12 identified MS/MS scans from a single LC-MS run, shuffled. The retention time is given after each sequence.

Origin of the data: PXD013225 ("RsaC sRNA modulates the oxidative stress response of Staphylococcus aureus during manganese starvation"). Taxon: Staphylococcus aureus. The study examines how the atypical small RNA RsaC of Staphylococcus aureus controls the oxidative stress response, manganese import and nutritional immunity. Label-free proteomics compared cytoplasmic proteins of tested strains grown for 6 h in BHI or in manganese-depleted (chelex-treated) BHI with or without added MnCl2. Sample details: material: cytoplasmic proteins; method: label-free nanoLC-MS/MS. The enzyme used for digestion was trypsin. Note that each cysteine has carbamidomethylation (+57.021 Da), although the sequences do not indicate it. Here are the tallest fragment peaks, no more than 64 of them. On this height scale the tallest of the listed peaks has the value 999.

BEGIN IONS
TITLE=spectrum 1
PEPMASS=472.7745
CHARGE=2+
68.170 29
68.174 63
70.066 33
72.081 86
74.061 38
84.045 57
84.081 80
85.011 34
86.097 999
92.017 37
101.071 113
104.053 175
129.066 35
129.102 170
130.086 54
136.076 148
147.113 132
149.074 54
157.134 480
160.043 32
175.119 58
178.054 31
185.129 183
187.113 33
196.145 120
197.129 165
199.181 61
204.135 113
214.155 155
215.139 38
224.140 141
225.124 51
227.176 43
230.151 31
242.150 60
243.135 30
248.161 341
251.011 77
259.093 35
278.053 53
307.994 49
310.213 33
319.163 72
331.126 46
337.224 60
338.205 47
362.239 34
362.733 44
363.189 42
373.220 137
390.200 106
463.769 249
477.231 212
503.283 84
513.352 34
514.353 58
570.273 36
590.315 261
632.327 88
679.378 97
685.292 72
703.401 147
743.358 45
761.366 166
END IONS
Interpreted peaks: y1 = 147.113, y2 = 248.161, y3 = 363.189, y4 = 477.231, y5 = 590.315, y6 = 703.401, b2 = 242.150, y1-H2O = 129.102, y1-NH3 = 130.086, y2-H2O = 230.151, b2-H2O = 224.140, b2-NH3 = 225.124, b3-H2O = 337.224, b3-NH3 = 338.205, b6-H2O = 679.378, a1 = 101.071, a2 = 214.155, precursor-H2O^2 = 463.769, LI-CO internal = 199.181, LI internal = 227.176, NDT internal = 331.126, T immonium = 74.061, Q-NH3 immonium = 84.045, K-NH3 immonium = 84.081, L/I immonium = 86.097
Proposed sequence: QLIINDTK, almost certain
Probably co-isolated: ALEEIADGK (2+), giving b2 = 185.129, y2 = 204.135, y3 = 319.163, y4 = 390.200, y5 = 503.283, y6 = 632.327, y7 = 761.366
Elution time: 55.5 minutes

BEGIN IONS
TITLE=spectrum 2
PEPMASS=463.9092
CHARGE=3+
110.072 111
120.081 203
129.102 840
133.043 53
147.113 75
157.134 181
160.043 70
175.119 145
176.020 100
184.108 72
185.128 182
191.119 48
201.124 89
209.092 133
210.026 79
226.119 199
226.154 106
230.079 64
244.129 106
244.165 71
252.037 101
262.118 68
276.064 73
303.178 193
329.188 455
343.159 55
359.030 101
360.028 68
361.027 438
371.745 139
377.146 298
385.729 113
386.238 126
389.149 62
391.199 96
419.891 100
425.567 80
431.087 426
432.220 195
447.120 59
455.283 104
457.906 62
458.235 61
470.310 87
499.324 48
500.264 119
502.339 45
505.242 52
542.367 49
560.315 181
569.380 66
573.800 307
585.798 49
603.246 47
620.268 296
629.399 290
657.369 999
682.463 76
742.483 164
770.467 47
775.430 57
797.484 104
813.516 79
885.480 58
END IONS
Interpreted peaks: y1 = 175.119, y2 = 303.178, y3 = 432.220, y4 = 560.315, y5 = 657.369, y5^2 = 329.188, y6^2 = 385.729, y7 = 885.480, y8^2 = 500.264, y9^2 = 573.800, y10^3 = 425.567, b2 = 244.129, b3 = 391.199, b4 = 505.242, b5 = 620.268, b2-H2O = 226.119, b5-NH3 = 603.246, precursor-H2O^3 = 457.906, precursor-NH3^3 = 458.235, PK internal = 226.154, ND internal = 230.079, FN internal = 262.118, NDI internal = 343.159, FND internal = 377.146, F immonium = 120.081
Proposed sequence: DKFNDIPKEQR, almost certain
Elution time: 74.2 minutes

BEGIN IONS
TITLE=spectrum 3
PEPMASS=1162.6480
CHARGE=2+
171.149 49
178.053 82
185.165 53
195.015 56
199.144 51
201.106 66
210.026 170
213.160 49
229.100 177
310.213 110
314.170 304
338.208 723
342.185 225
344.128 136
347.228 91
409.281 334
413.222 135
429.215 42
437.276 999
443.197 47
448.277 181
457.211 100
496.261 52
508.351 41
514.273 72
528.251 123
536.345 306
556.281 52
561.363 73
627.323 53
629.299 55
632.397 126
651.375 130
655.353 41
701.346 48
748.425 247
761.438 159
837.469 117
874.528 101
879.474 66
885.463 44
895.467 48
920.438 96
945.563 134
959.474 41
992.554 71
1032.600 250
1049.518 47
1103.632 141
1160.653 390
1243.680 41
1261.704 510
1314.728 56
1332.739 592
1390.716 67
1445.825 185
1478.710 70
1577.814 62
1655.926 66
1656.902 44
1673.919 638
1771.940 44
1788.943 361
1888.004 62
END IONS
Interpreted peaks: y3 = 347.228, y4 = 448.277, y5 = 561.363, y6 = 632.397, y7 = 761.438, y8 = 874.528, y9 = 945.563, y10 = 1032.600, y11 = 1103.632, y12 = 1160.653, y13 = 1261.704, y14 = 1332.739, y15 = 1445.825, y17 = 1673.919, y17^2 = 837.469, y18 = 1788.943, y19 = 1888.004, b3 = 338.208, b4 = 437.276, b5 = 536.345, b6 = 651.375, b7 = 748.425, b8 = 879.474, b9 = 992.554, y13-H2O = 1243.680, y14-H2O = 1314.728, y17-NH3 = 1656.902, a3 = 310.213, a4 = 409.281, a5 = 508.351, VV-CO internal = 171.149, IV-CO internal = 185.165, VV internal = 199.144, PM-CO internal = 201.106, IV internal = 213.160, PM internal = 229.100, VVD internal = 314.170, PML internal = 342.185, DPM internal = 344.128, PMLA internal = 413.222, VDPM internal = 443.197, DPML internal = 457.211, PMLAT internal = 514.273
Proposed sequence: [-17.0265]-QIIVVDPMLATGASAIEAITSLK, almost certain
Elution time: 141.6 minutes

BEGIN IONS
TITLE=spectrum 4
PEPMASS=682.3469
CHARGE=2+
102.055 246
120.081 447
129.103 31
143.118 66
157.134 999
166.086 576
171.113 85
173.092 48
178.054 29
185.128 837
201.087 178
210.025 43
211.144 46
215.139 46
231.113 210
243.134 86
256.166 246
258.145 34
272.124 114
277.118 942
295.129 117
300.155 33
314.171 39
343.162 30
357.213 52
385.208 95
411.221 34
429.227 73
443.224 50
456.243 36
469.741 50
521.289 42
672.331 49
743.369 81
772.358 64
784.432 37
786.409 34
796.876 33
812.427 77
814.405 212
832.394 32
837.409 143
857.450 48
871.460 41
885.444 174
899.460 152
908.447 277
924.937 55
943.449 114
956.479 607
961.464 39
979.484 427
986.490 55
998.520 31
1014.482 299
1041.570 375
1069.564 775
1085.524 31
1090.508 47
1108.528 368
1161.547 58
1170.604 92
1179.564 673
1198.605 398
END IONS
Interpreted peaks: y1 = 166.086, y2 = 295.129, y7 = 837.409, y8 = 908.447, y9 = 979.484, y10 = 1108.528, y11 = 1179.564, b2 = 185.128, b3 = 256.166, b4 = 385.208, b5 = 456.243, b8 = 812.427, b9 = 899.460, b10 = 956.479, b11 = 1069.564, b12 = 1198.605, y2-H2O = 277.118, y10-H2O = 1090.508, y11-H2O = 1161.547, b10-H2O^2 = 469.741, a2 = 157.134, a4 = 357.213, a8 = 784.432, a9 = 871.460, a11 = 1041.570, a12 = 1170.604, GL-CO internal = 143.118, GL internal = 171.113, AE-CO internal = 173.092, AE internal = 201.087, LE-CO internal = 215.139, LE internal = 243.134, SGL internal = 258.145, AEA internal = 272.124, GLE internal = 300.155, LAE internal = 314.171, AEAA internal = 343.162, E immonium = 102.055, F immonium = 120.081
Proposed sequence: ALAEAARESGLEF, almost certain
Elution time: 109.7 minutes

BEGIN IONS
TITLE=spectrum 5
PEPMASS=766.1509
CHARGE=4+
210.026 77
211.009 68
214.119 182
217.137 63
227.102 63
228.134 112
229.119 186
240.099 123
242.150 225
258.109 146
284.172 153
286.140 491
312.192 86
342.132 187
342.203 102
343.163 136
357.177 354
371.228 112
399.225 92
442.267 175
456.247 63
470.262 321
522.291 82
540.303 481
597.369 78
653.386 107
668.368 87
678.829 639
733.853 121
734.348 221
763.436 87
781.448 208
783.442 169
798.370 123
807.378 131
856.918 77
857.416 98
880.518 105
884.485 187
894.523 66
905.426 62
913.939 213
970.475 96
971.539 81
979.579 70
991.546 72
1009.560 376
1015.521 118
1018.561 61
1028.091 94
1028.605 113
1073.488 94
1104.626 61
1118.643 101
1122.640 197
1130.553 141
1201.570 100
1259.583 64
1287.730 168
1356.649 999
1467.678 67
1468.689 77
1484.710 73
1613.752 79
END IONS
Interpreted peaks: y2 = 284.172, y5 = 597.369, y7 = 783.442, y8 = 884.485, y9 = 1015.521, y10 = 1130.553, y11 = 1259.583, y12 = 1356.649, y12^2 = 678.829, y13 = 1484.710, y14 = 1613.752, y14^2 = 807.378, y15^2 = 856.918, y16^2 = 913.939, y17^2 = 970.475, b3 = 286.140, b4 = 399.225, b5 = 470.262, b7 = 668.368, b8 = 781.448, b9 = 894.523, b10 = 1009.560, b11 = 1122.640, y13-NH3 = 1467.678, y13-H2O^2 = 733.853, y13-NH3^2 = 734.348, y14-H2O^2 = 798.370, y16-NH3^2 = 905.426, b8-H2O = 763.436, b10-H2O = 991.546, b11-H2O = 1104.626, a4 = 371.228, a5 = 442.267, NV internal = 214.119, PE internal = 227.102, LN internal = 228.134, DL internal = 229.119, EQ-H2O internal = 240.099, EQ internal = 258.109, PTL internal = 312.192, PED internal = 342.132, LLD internal = 342.203, NVE internal = 343.163, VEQ internal = 357.177, DLLN internal = 456.247, PTLLD internal = 540.303, PTLLDL internal = 653.386, y15^2 13C = 857.416, y13-NH3 13C = 1468.689
Proposed sequence: LGDLAPTLLDLLNVEQPEDMTGESLIKH, almost certain
Elution time: 141.4 minutes

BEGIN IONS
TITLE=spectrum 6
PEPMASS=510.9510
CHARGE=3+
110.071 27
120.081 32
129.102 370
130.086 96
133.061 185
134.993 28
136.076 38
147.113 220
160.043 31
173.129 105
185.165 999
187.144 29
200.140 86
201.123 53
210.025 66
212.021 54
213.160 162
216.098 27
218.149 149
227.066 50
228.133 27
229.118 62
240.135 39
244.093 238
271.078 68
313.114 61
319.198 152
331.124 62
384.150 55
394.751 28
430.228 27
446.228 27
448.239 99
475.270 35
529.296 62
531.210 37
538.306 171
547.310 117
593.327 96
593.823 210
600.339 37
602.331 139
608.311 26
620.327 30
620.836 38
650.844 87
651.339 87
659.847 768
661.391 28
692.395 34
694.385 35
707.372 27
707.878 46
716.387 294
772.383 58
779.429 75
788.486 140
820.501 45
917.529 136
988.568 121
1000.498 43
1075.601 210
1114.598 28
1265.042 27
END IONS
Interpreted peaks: y1 = 147.113, y2 = 218.149, y3 = 319.198, y4 = 448.239, y5 = 547.310, y7 = 788.486, y7^2 = 394.751, y8 = 917.529, y9 = 988.568, y10 = 1075.601, y10^2 = 538.306, y11^2 = 602.331, y12^2 = 659.847, y13^2 = 716.387, b2 = 213.160, y1-H2O = 129.102, y1-NH3 = 130.086, y2-H2O = 200.140, y2-NH3 = 201.123, y4-H2O = 430.228, y5-H2O = 529.296, y11-H2O^2 = 593.327, y11-NH3^2 = 593.823, y12-H2O^2 = 650.844, y12-NH3^2 = 651.339, y13-NH3^2 = 707.878, a2 = 185.165, QS internal = 216.098, ID internal = 229.118, DQ internal = 244.093, DQS-H2O internal = 313.114, DQS internal = 331.124
Proposed sequence: VIDQSAEKIVETAK, almost certain
Elution time: 82.2 minutes

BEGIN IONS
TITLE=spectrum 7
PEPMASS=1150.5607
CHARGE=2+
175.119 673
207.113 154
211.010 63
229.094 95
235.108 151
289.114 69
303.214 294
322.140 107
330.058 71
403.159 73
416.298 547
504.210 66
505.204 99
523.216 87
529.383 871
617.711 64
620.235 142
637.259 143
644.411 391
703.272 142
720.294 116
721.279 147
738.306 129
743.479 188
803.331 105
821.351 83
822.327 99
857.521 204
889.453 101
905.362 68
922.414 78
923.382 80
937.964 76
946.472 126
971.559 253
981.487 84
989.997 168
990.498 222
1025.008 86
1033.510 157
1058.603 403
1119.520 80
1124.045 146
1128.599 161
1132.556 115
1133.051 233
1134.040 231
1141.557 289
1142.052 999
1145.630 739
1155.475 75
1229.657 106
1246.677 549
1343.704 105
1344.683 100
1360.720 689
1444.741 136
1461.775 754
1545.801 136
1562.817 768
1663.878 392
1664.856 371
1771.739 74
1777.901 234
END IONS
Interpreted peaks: y1 = 175.119, y2 = 303.214, y3 = 416.298, y4 = 529.383, y5 = 644.411, y6 = 743.479, y7 = 857.521, y8 = 971.559, y9 = 1058.603, y10 = 1145.630, y11 = 1246.677, y12 = 1360.720, y13 = 1461.775, y14 = 1562.817, y15 = 1663.878, y16 = 1777.901, y16^2 = 889.453, y17^2 = 946.472, y18^2 = 989.997, y19^2 = 1033.510, b2 = 235.108, b3 = 322.140, b5 = 523.216, b6 = 637.259, b7 = 738.306, b17 = 1771.739, y10-NH3 = 1128.599, y11-NH3 = 1229.657, y12-NH3 = 1343.704, y13-NH3 = 1444.741, y14-NH3 = 1545.801, y17-NH3^2 = 937.964, y18-NH3^2 = 981.487, b5-H2O = 505.204, b6-NH3 = 620.235, b7-H2O = 720.294, b7-NH3 = 721.279, b8-H2O = 821.351, b8-NH3 = 822.327, b9-NH3 = 923.382, a2 = 207.113, precursor-H2O^2 = 1141.557, precursor-NH3^2 = 1142.052, NN internal = 229.094, SSN internal = 289.114, SSNN internal = 403.159, y18^2 13C = 990.498
Proposed sequence: SFSSNNTTTNTSSNNVDILKR, almost certain
Elution time: 80.7 minutes

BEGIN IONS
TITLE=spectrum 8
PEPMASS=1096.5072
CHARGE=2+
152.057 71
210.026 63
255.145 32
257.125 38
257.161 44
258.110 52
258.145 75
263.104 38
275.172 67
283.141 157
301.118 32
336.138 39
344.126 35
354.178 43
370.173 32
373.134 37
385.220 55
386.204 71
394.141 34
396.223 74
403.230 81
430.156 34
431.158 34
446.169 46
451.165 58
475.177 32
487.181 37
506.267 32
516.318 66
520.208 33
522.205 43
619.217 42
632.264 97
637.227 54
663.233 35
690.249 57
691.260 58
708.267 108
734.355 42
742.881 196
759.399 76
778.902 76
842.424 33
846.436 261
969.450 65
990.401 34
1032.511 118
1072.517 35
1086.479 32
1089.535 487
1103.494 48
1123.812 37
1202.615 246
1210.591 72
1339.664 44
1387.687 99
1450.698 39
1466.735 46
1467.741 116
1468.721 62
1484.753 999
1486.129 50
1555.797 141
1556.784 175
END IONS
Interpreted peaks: y2 = 275.172, y3 = 403.230, y4 = 516.318, y6 = 759.399, y7 = 846.436, y8 = 1032.511, y9 = 1089.535, y10 = 1202.615, y12 = 1387.687, y13 = 1484.753, y13^2 = 742.881, y14 = 1555.797, b3 = 336.138, b4 = 451.165, b6 = 637.227, b7 = 708.267, b10 = 990.401, b11 = 1103.494, y2-H2O = 257.161, y2-NH3 = 258.145, y3-H2O = 385.220, y3-NH3 = 386.204, y9-NH3 = 1072.517, y13-H2O = 1466.735, y13-NH3 = 1467.741, b6-H2O = 619.217, b7-H2O = 690.249, QQ internal = 257.125, GEA internal = 258.110, FD internal = 263.104, PGQ internal = 283.141, APGQ internal = 354.178, DGEA internal = 373.134, MFD internal = 394.141, PGQI internal = 396.223
Proposed sequence: GMFDGEAPGQIGWSNELQQK, almost certain
Elution time: 129.9 minutes

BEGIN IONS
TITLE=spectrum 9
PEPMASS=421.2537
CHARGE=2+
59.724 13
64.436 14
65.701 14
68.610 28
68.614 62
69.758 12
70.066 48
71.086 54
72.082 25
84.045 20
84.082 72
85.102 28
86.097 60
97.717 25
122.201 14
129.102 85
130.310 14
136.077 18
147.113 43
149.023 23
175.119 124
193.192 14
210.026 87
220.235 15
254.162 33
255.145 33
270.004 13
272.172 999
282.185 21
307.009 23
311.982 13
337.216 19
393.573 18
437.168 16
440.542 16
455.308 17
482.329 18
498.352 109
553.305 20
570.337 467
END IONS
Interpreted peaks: y1 = 175.119, y2 = 272.172, b4 = 455.308, b5 = 570.337, y2-H2O = 254.162, y2-NH3 = 255.145, b3-NH3 = 282.185, b5-NH3 = 553.305, P immonium = 70.066, V immonium = 72.082, K-NH3 immonium = 84.082
Proposed sequence: AVKRDPR, highly likely
Elution time: 26.6 minutes

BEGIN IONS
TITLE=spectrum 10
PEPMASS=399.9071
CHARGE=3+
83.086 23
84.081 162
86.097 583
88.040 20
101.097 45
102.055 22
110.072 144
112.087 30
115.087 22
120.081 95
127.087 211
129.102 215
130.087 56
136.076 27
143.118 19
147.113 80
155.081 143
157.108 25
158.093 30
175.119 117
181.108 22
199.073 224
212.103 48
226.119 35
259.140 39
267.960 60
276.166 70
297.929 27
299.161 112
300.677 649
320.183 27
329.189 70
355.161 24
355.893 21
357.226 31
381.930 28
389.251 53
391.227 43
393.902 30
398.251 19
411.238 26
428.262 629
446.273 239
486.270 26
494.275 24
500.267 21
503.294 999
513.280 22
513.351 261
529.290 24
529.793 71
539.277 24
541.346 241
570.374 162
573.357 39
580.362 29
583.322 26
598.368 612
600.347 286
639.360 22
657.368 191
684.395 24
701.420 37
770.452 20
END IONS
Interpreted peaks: y1 = 175.119, y2 = 276.166, y3 = 389.251, y4 = 446.273, y5 = 503.294, y6 = 600.347, y6^2 = 300.677, y7 = 657.368, y7^2 = 329.189, y8 = 770.452, b3 = 357.226, b4 = 428.262, b5 = 541.346, b6 = 598.368, y1-H2O = 157.108, y1-NH3 = 158.093, y2-NH3 = 259.140, y5-NH3 = 486.270, y6-NH3 = 583.322, y7-H2O = 639.360, y7-H2O^2 = 320.183, b2-NH3^2 = 127.087, b4-NH3 = 411.238, b6-H2O = 580.362, a5 = 513.351, a6 = 570.374, precursor-H2O^3 = 393.902, GP internal = 155.081, GPG internal = 212.103, L/I immonium = 86.097, R-NH3 immonium = 112.087
Proposed sequence: RLSALGPGGLTR, almost certain
Elution time: 89.6 minutes

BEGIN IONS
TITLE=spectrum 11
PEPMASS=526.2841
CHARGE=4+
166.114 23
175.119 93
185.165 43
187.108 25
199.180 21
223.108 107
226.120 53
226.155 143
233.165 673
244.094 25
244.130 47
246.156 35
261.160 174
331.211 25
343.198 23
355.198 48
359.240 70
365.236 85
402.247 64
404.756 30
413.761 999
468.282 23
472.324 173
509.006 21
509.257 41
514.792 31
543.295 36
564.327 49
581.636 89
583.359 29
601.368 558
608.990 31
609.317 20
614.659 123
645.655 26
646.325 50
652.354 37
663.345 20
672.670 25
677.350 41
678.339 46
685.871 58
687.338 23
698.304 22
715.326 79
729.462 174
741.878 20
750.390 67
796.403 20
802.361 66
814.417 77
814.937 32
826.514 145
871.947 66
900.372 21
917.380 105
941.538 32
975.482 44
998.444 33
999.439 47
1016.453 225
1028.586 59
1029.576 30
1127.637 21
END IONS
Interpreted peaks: y1 = 175.119, y2 = 246.156, y3 = 359.240, y4 = 472.324, y5 = 601.368, y6 = 729.462, y6^2 = 365.236, y7 = 826.514, y7^2 = 413.761, y8 = 941.538, y9 = 1028.586, y9^2 = 514.792, y10 = 1127.637, y10^2 = 564.327, y12^2 = 685.871, y13^2 = 750.390, y14^3 = 543.295, y15^2 = 871.947, y15^3 = 581.636, y16^3 = 614.659, y17^3 = 652.354, b2 = 261.160, b8 = 975.482, b12^2 = 687.338, y5-H2O = 583.359, y7-H2O^2 = 404.756, y12-NH3^2 = 677.350, y13-NH3^2 = 741.878, a2 = 233.165, VS internal = 187.108, PK internal = 226.155, EN internal = 244.094, DK internal = 244.130, VDK internal = 343.198, PKE internal = 355.198, PKEL internal = 468.282
Proposed sequence: FIVDKENEVSDPKELIAR, almost certain
Elution time: 116.9 minutes

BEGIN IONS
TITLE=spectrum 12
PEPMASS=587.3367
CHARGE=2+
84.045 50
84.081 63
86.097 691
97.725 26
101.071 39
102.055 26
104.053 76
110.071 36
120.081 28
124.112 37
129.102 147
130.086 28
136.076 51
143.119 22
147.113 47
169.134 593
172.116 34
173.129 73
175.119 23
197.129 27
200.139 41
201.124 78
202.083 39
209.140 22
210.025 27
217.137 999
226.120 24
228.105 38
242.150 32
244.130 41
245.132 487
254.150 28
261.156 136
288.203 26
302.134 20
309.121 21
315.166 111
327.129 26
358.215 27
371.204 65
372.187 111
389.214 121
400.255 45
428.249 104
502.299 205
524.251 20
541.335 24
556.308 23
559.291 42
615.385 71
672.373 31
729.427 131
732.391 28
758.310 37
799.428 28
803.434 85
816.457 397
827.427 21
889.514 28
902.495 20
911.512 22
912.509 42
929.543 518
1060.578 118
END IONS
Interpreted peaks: y1 = 147.113, y2 = 261.156, y3 = 389.214, y4 = 502.299, y5 = 615.385, y6 = 729.427, y7 = 816.457, y8 = 929.543, y9 = 1060.578, b2 = 245.132, b3 = 358.215, b5 = 559.291, b6 = 672.373, y1-H2O = 129.102, y1-NH3 = 130.086, y2-NH3 = 244.130, y3-H2O = 371.204, y3-NH3 = 372.187, y7-NH3 = 799.428, y8-NH3 = 912.509, a2 = 217.137, LS-CO internal = 173.129, LS internal = 201.124, SN internal = 202.083, LQ internal = 242.150, LSN internal = 315.166, LSNI internal = 428.249, Q-NH3 immonium = 84.045, K-NH3 immonium = 84.081, L/I immonium = 86.097, Q immonium = 101.071, M immonium = 104.053
Proposed sequence: IMLSNILQNK, almost certain
Elution time: 111.0 minutes